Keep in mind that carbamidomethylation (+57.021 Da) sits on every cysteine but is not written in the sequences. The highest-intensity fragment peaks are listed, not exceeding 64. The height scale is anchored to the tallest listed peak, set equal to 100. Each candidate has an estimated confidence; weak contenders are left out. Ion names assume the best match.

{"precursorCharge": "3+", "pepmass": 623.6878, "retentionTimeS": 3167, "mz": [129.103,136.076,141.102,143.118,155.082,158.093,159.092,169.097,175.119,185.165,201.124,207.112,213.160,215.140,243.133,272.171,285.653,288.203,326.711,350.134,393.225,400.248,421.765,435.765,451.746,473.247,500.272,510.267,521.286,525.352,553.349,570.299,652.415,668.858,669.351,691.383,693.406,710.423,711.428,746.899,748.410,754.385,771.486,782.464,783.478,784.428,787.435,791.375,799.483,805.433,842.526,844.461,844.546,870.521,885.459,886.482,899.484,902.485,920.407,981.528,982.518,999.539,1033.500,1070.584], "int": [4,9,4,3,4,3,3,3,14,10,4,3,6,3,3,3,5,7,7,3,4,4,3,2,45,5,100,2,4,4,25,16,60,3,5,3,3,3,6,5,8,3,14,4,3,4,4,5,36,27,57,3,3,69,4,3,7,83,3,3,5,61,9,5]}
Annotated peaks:
  141.102 internal AP-CO
  155.082 internal PG
  158.093 y1-NH3
  169.097 internal AP
  175.119 y1
  326.711 b6(2+)
  393.225 y3
  400.248 b7(2+)
  435.765 b8(2+)
  451.746 y9(2+)
  500.272 y10(2+)
  510.267 internal PGGGLQ
  521.286 y4
  525.352 a5
  553.349 b5
  652.415 b6
  691.383 y6
  748.410 y7
  771.486 a7
  782.464 b7-NH3
  799.483 b7
  805.433 y8
  842.526 a8
  870.521 b8
  885.459 y9-NH3
  902.485 y9
  982.518 y10-NH3
  999.539 y10
  1070.584 y11
Call: RLPSVVFAPPGGGLQFAR (0.99)
Calculated mass: 1868.0421 Da | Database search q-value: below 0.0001 | From protein: PBP domain-containing protein (FRAAL4947, Q0RG01) | Protein positions: 54-71 | Stretches of unproven order: R1-V5, G13-L14, F16-A17

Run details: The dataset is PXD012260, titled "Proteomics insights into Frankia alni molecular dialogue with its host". Taxonomy: Frankia alni ACN14a. The sample: strain: ACN14a. The proteins had been digested by trypsin. The instrument was Q Exactive.